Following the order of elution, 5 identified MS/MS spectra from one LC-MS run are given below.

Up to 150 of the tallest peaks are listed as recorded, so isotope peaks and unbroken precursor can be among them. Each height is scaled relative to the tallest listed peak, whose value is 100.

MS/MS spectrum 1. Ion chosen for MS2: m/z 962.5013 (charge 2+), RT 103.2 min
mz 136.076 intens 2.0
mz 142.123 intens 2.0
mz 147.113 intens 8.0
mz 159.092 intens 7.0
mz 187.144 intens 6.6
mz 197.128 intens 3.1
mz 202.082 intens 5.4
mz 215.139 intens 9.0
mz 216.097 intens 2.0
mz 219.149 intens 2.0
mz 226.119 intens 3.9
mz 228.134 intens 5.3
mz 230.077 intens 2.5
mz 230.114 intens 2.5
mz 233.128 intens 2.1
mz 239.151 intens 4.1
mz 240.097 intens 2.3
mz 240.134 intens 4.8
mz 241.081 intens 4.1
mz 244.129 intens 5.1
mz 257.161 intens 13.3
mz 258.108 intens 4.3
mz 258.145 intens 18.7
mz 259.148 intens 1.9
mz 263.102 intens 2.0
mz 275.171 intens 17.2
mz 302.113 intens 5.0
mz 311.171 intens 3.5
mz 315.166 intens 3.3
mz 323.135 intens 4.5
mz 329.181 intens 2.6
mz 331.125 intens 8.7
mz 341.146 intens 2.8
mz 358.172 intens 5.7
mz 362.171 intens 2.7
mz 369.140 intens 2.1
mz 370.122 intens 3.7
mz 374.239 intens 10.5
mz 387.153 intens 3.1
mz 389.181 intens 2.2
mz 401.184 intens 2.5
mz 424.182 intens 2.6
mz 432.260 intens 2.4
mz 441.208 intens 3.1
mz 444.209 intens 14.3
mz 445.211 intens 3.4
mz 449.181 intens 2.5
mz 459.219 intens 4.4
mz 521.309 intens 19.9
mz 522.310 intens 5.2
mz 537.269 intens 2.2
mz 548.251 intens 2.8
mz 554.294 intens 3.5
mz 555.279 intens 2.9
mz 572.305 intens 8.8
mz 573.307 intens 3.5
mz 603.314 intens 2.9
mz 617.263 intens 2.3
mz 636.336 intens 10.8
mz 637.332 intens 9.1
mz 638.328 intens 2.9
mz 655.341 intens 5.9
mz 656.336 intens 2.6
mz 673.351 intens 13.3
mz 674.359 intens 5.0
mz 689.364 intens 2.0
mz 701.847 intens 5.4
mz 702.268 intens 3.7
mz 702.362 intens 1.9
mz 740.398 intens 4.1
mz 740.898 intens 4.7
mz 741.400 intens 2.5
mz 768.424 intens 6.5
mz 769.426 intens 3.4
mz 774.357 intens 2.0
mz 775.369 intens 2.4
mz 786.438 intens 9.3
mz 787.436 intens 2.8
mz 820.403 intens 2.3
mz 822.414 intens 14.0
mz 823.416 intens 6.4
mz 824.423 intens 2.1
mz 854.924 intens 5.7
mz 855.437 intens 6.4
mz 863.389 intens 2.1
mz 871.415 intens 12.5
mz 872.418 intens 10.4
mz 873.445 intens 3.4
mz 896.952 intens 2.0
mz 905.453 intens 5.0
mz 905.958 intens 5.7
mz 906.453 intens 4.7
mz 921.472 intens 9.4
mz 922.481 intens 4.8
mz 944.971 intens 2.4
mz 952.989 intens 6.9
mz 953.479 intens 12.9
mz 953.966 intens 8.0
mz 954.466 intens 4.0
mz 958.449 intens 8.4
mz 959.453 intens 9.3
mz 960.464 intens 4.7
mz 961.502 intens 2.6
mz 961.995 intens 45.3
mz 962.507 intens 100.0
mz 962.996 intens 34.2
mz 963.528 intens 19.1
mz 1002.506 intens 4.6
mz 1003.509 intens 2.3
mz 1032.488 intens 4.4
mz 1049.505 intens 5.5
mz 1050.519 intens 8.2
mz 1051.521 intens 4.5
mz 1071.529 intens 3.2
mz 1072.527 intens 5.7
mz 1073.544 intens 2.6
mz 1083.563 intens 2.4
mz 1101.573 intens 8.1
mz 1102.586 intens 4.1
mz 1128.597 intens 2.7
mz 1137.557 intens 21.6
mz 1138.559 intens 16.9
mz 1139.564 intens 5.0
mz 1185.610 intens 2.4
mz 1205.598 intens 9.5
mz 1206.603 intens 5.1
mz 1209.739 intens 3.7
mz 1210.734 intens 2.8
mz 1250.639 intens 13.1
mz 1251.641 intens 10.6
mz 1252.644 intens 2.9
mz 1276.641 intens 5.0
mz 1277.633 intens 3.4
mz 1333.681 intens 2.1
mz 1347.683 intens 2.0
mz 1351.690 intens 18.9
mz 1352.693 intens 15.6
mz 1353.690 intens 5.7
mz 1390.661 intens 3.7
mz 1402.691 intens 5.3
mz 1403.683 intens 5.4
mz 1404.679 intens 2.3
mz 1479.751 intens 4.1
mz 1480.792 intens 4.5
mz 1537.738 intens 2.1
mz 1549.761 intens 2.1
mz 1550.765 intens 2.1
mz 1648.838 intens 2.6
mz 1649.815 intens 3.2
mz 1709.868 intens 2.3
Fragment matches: 147.113 = y1; 159.092 = imm W; 187.144 = a2; 197.128 = b2-18; 202.082 = int. ND-28; 215.139 = b2; 216.097 = int. TN; 228.134 = int. VQ; 230.077 = int. ND; 244.129 = int. DK; 257.161 = y2-18; 258.145 = y2-17; 259.148 = y2-17 13C; 263.102 = int. DF; 275.171 = y2; 302.113 = int. WD; 311.171 = b3-18; 329.181 = b3; 331.125 = int. TND; 358.172 = int. NDK; 362.171 = int. DFV; 374.239 = y3; 401.184 = int. VWD; 444.209 = b4; 445.211 = b4 13C; 449.181 = int. WDF; 459.219 = int. TNDK; 521.309 = y4; 522.310 = y4 13C; 548.251 = int. VWDF; 554.294 = b5-18; 555.279 = b5-17; 572.305 = b5; 573.307 = b5 13C; 636.336 = y5; 655.341 = b6-18; 673.351 = b6; 674.359 = b6 13C; 701.847 = b12^2; 740.398 = y12^2; 740.898 = y12^2 13C; 741.400 = y12^2 13C2; 768.424 = b7-18; 769.426 = b7-18 13C; 786.438 = b7; 787.436 = b7 13C; 822.414 = y6; 823.416 = y6 13C; 824.423 = y6 13C2; 854.924 = y14^2; 905.453 = y15^2; 905.958 = y15^2 13C; 906.453 = y15^2 13C2; 921.472 = y7; 922.481 = y7 13C; 952.989 = parent-18^2; 953.479 = parent-17^2; 961.995 = parent^2; 1002.506 = b9; 1003.509 = b9 13C; 1050.519 = y8; 1051.521 = y8 13C; 1083.563 = b10-18; 1101.573 = b10; 1102.586 = b10 13C; 1137.557 = y9; 1138.559 = y9 13C; 1139.564 = y9 13C2; 1250.639 = y10; 1251.641 = y10 13C; 1252.644 = y10 13C2; 1333.681 = y11-18; 1351.690 = y11; 1352.693 = y11 13C; 1353.690 = y11 13C2; 1402.691 = b12; 1403.683 = b12 13C; 1404.679 = b12 13C2; 1549.761 = b13; 1550.765 = b13 13C; 1648.838 = b14
Sequence: ITNDKTISEVWDFVQK picked at isotope +1 (confidence 99%)
Elemental formula: C87H135N21O28
Backbone bonds with an ion: 15 of 15
Observed mass: 1922.988 Da (M+1 peak)

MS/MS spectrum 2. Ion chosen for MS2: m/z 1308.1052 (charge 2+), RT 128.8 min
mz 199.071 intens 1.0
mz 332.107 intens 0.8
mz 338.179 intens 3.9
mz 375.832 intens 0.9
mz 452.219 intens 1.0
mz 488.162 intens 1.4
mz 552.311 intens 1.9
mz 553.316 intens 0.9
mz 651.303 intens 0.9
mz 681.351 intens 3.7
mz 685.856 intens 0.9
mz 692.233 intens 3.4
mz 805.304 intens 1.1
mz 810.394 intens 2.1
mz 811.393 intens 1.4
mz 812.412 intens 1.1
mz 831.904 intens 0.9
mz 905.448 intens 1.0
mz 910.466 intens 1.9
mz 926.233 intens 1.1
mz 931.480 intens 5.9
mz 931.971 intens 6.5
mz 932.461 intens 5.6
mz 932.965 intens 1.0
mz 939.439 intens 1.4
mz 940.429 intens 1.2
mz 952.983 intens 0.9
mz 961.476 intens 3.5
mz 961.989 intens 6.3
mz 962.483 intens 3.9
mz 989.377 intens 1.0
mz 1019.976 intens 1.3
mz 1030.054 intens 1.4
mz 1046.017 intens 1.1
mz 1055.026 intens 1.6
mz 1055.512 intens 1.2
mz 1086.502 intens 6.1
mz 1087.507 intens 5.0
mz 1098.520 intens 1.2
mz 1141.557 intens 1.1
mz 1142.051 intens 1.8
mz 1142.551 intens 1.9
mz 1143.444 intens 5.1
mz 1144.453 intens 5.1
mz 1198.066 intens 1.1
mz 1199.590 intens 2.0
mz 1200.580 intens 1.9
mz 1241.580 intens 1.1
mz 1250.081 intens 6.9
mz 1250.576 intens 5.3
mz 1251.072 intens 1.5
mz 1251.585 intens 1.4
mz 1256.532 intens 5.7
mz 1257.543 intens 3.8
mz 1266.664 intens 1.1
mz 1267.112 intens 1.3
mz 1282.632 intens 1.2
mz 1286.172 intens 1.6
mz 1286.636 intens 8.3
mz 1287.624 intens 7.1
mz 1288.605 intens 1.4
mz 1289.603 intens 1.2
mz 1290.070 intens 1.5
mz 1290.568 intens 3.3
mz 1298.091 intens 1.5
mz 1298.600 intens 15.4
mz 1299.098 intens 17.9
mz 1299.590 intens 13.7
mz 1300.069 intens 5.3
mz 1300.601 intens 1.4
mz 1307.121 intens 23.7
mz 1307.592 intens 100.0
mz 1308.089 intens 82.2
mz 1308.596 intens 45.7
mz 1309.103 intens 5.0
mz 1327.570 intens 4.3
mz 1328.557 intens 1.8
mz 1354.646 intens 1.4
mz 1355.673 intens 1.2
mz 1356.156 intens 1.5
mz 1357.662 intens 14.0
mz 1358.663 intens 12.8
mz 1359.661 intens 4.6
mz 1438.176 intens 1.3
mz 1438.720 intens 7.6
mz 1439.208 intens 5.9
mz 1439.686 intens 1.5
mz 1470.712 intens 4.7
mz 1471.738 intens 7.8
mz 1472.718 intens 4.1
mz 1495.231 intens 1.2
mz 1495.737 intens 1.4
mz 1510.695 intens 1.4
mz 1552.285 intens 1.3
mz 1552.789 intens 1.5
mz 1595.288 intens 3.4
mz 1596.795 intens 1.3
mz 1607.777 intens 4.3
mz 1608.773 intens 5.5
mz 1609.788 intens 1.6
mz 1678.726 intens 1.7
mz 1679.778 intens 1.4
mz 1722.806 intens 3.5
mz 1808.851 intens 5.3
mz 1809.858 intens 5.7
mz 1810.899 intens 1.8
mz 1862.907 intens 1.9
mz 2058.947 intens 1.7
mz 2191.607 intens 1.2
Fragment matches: 332.107 = b3; 338.179 = y2; 452.219 = int. LSNH; 488.162 = b5-18; 552.311 = y4; 553.316 = y4 13C; 681.351 = y5; 692.233 = b7; 805.304 = b8; 810.394 = y6; 811.393 = y6 13C; 939.439 = y7; 952.983 = y16-17^2; 961.476 = y16^2; 989.377 = b10-17; 1086.502 = y8; 1087.507 = y8 13C; 1141.557 = y20^2; 1142.051 = y20^2 13C; 1142.551 = y20^2 13C2; 1143.444 = b11; 1144.453 = b11 13C; 1199.590 = y9; 1256.532 = b12; 1257.543 = b12 13C; 1286.636 = y10; 1298.091 = parent-18^2; 1298.600 = parent-17^2; 1299.098 = parent-17^2 13C; 1299.590 = parent-17^2 13C2; 1327.570 = b13; 1357.662 = y11; 1358.663 = y11 13C; 1359.661 = y11 13C2; 1607.777 = y13; 1608.773 = y13 13C; 1609.788 = y13 13C2; 1808.851 = y15; 1809.858 = y15 13C
Sequence: DSESSADLSNHLASLFEEETLYR picked at isotope +2 (confidence 99%)
Elemental formula: C111H169N29O44
Backbone bonds with an ion: 14 of 22
Observed mass: 2614.196 Da (M+2 peak)

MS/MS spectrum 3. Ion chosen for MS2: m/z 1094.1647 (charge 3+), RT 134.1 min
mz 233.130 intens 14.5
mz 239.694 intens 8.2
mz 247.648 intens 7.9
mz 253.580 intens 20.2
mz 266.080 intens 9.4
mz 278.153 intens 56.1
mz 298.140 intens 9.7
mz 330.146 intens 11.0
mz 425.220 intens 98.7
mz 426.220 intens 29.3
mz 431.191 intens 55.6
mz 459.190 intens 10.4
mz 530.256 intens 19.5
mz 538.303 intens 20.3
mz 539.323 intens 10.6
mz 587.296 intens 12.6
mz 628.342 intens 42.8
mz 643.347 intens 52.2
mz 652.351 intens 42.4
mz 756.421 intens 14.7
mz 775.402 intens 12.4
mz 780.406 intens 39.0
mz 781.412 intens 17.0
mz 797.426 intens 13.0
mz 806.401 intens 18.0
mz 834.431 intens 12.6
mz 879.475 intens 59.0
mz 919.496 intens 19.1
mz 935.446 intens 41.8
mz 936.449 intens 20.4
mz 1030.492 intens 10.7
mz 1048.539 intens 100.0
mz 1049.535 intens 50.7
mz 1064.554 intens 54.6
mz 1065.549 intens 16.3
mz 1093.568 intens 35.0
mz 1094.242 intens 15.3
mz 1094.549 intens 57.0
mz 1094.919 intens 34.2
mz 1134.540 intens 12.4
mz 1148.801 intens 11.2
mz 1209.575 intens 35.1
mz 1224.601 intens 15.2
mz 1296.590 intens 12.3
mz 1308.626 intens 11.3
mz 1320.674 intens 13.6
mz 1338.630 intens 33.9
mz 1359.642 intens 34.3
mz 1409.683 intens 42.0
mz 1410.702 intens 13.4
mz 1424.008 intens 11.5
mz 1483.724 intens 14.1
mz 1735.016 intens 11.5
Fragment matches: 278.153 = y2; 425.220 = y3; 426.220 = y3 13C; 431.191 = int. PAFD; 538.303 = y4; 643.347 = b6; 652.351 = y5; 756.421 = b7; 780.406 = y6; 781.412 = y6 13C; 879.475 = y7; 919.496 = b8; 1048.539 = b9; 1049.535 = b9 13C; 1064.554 = y9; 1065.549 = y9 13C; 1224.601 = y10; 1308.626 = b11; 1338.630 = y11
Sequence: IPAFDVLYEPYSEAC[Carbamidomethyl]GENC[Carbamidomethyl]GQVQNIFMK picked at isotope +1 (confidence 99%)
Elemental formula: C145H215N35O46S3
Backbone bonds with an ion: 14 of 27
Observed mass: 3279.472 Da (M+1 peak)

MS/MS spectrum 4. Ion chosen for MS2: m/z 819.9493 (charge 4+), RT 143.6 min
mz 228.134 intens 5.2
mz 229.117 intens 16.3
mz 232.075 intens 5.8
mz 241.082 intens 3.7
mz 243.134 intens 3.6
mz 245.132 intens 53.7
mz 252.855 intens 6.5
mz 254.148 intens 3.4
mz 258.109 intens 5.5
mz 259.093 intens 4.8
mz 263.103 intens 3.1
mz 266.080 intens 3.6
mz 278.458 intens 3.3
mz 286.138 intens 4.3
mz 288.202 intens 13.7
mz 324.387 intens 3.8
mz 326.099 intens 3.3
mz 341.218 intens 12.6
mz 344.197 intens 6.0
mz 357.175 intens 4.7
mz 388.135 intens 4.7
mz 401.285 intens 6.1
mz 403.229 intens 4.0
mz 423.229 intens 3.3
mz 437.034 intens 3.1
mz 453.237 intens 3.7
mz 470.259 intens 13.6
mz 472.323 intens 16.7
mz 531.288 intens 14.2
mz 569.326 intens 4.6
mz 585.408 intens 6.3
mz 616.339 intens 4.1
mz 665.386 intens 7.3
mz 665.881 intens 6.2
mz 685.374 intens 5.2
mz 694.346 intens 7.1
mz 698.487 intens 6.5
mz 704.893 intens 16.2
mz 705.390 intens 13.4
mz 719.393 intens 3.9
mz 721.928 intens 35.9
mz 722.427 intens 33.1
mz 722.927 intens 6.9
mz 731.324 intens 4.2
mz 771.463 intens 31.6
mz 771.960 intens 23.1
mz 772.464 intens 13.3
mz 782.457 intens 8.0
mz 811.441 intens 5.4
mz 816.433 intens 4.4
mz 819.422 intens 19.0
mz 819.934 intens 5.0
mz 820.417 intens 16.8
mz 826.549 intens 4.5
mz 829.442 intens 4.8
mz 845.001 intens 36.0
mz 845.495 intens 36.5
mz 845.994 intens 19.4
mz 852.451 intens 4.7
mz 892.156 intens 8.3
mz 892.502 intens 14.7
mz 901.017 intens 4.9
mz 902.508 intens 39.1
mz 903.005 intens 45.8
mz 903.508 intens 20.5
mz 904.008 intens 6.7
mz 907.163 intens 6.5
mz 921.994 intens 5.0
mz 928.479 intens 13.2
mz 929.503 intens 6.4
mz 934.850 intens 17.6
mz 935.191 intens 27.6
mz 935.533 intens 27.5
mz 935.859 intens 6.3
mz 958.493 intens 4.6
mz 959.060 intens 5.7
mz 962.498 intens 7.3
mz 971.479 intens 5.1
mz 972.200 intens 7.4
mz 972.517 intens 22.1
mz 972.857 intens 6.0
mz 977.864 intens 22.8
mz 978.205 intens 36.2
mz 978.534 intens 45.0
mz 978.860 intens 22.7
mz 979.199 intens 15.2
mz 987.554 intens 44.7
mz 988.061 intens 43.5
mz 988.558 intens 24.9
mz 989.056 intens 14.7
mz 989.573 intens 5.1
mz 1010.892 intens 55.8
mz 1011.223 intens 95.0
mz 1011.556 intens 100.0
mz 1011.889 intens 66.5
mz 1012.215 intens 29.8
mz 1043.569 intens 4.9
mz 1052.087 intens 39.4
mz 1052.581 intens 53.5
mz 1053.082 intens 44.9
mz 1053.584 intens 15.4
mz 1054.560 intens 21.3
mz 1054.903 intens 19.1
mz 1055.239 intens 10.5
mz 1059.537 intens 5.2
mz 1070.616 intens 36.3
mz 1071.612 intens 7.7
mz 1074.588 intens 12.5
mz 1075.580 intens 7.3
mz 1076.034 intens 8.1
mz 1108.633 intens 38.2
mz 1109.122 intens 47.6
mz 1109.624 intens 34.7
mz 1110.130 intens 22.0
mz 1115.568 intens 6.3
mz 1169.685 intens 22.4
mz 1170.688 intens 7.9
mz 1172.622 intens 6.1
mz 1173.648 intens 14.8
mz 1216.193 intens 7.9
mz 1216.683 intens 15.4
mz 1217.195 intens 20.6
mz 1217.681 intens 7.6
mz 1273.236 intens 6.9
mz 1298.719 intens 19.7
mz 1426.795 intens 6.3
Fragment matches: 229.117 = int. VE; 241.082 = int. EE-18; 243.134 = int. EL; 245.132 = b2; 259.093 = int. EE; 263.103 = int. DF; 286.138 = int. GLD; 344.197 = b3; 357.175 = int. GLAD; 388.135 = int. EEE; 531.288 = y5; 665.386 = y12^2; 694.346 = y6; 721.928 = y13^2; 722.427 = y13^2 13C; 722.927 = y13^2 13C2; 731.324 = b6; 771.463 = y14^2; 771.960 = y14^2 13C; 772.464 = y14^2 13C2; 845.001 = y15^2; 845.495 = y15^2 13C; 845.994 = y15^2 13C2; 902.508 = y16^2; 903.005 = y16^2 13C; 903.508 = y16^2 13C2; 904.008 = y16^2 13C3; 934.850 = y25^3; 935.191 = y25^3 13C; 935.533 = y25^3 13C2; 935.859 = y25^3 13C3; 959.060 = y17^2; 972.200 = b26^3; 977.864 = y26^3; 978.205 = y26^3 13C; 978.534 = y26^3 13C2; 978.860 = y26^3 13C3; 987.554 = y18^2; 988.061 = y18^2 13C; 988.558 = y18^2 13C2; 989.056 = y18^2 13C3; 1010.892 = y27^3; 1011.223 = y27^3 13C; 1011.556 = y27^3 13C2; 1011.889 = y27^3 13C3; 1043.569 = y19-17^2; 1052.087 = y19^2; 1052.581 = y19^2 13C; 1053.082 = y19^2 13C2; 1053.584 = y19^2 13C3; 1054.560 = y28^3; 1054.903 = y28^3 13C; 1055.239 = y28^3 13C2; 1059.537 = b9; 1074.588 = y10; 1108.633 = y20^2; 1172.622 = b10; 1216.193 = y22^2
Sequence: LMVEEELSKIEGLDFVIVRPAIVYGLADR picked at isotope +2 (confidence 99%)
Elemental formula: C149H244N36O44S
Backbone bonds with an ion: 19 of 28
Observed mass: 3275.768 Da (M+2 peak)

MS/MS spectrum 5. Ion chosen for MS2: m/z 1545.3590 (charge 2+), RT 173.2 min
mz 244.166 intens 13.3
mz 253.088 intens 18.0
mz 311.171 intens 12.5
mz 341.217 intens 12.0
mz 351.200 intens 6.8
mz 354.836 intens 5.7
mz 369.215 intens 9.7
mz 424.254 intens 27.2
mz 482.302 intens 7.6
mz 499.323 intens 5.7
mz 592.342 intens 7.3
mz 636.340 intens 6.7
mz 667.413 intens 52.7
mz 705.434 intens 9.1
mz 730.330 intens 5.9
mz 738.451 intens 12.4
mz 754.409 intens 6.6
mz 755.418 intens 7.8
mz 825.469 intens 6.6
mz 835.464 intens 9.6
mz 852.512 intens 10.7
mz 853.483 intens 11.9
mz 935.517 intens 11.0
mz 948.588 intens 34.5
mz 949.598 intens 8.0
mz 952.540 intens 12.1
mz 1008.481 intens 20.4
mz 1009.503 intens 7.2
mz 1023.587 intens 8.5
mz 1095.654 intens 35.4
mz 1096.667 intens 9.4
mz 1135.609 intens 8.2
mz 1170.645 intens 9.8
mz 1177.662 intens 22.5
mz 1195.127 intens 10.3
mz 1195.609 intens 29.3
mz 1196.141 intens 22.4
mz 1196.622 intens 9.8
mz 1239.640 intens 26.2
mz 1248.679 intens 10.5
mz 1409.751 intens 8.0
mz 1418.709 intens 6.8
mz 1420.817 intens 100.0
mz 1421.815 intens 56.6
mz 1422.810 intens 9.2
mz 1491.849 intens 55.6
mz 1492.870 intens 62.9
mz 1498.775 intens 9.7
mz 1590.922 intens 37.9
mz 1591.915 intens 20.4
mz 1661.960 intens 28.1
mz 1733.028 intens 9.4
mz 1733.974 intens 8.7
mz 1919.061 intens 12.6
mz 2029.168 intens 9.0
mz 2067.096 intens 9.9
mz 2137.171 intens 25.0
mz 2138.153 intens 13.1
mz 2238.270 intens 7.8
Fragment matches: 244.166 = y2; 311.171 = int. APAA; 369.215 = int. PLAS; 424.254 = int. PAAAI; 482.302 = y5-17; 499.323 = y5; 636.340 = b7-17; 667.413 = y7; 738.451 = y8; 835.464 = b9-18; 853.483 = b9; 935.517 = b10-17; 948.588 = y10; 949.598 = y10 13C; 952.540 = b10; 1023.587 = b11; 1095.654 = y11; 1096.667 = y11 13C; 1170.645 = b12; 1409.751 = b15-18; 1420.817 = y14; 1421.815 = y14 13C; 1422.810 = y14 13C2; 1491.849 = y15; 1498.775 = b16; 1590.922 = y16; 1591.915 = y16 13C; 1661.960 = y17; 1919.061 = y20; 2137.171 = y22
Sequence: NGVTPLASIVAFADAAVAPIDFPIAPAAAIPK picked at isotope +1 (confidence 90%)
Elemental formula: C145H230N34O40
Backbone bonds with an ion: 14 of 31
Observed mass: 3088.703 Da (M+1 peak)

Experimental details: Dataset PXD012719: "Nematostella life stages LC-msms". Organism of origin: Nematostella vectensis. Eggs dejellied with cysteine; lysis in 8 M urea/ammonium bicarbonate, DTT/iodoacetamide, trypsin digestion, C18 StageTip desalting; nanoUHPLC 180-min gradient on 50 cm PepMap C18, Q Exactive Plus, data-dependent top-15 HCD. Digestion of the proteins employed trypsin. Dissociation method: HCD.